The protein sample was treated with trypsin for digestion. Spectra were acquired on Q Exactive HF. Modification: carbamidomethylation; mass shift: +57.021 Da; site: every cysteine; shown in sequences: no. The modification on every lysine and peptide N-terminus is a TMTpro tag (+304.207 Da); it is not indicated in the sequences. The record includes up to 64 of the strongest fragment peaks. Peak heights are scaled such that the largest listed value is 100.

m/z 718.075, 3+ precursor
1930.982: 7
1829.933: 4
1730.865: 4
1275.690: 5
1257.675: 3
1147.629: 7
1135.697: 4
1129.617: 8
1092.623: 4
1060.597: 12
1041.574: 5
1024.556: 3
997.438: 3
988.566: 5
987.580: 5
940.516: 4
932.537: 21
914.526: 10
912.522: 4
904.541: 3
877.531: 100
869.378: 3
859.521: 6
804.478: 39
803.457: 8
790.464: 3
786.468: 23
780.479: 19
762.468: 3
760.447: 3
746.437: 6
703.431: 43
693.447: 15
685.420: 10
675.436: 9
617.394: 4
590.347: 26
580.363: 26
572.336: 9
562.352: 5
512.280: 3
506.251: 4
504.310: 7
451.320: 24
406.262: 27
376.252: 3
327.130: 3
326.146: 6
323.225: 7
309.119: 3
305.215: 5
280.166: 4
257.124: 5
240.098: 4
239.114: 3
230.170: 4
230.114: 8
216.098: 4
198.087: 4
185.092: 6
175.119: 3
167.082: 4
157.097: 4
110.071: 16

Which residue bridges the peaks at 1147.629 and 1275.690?
For a gap of 128.061, the match is glutamine (Q), with residue mass 128.059.

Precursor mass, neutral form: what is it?
It comes to 2151.203 Da, via (m/z − 1.00728) × 3.

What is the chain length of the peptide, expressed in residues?
14 residues long.

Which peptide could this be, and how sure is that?
TPSLTQQSQPSLEK
P(correct): 0.99

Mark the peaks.
877.53 y5+, 703.43 b4+, 804.48 b5+, 406.26 b1+, 580.36 y2+, 590.35 b3+, 451.32 y1+, 786.47 b5-H2O+, 932.54 b6+, 780.48 y4+, 693.45 y3+, 1060.60 b7+, 685.42 b4-H2O+, 914.53 b6-H2O+, 572.34 b3-H2O+, 675.44 y3-H2O+, 230.11 int TQ, 1129.62 b8-H2O+, 1147.63 b8+, 185.09 int PS, 859.52 y5-H2O+, 305.22 cleaved tag, 257.12 int QQ, 562.35 a3+, 987.58 y6-H2O+, 988.57 y6-NH3+, 1275.69 b9+, 216.10 int QS, 1092.62 y7+, 198.09 int QS-H2O, 157.10 int PS-CO, 167.08 int PS-H2O, 1257.68 b9-H2O+, 904.54 a6+, 762.47 y4-H2O+

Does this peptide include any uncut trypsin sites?
Count: 0.

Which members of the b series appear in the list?
b1, b3, b4, b5, b6, b7, b8 and b9.

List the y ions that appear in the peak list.
y1, y2, y3, y4, y5 and y7.

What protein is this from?
non-specific serine/threonine protein kinase (Wnk2, A0A0G2KAS8), residues 1560 to 1573; the same sequence is also encoded elsewhere (other genes: 1).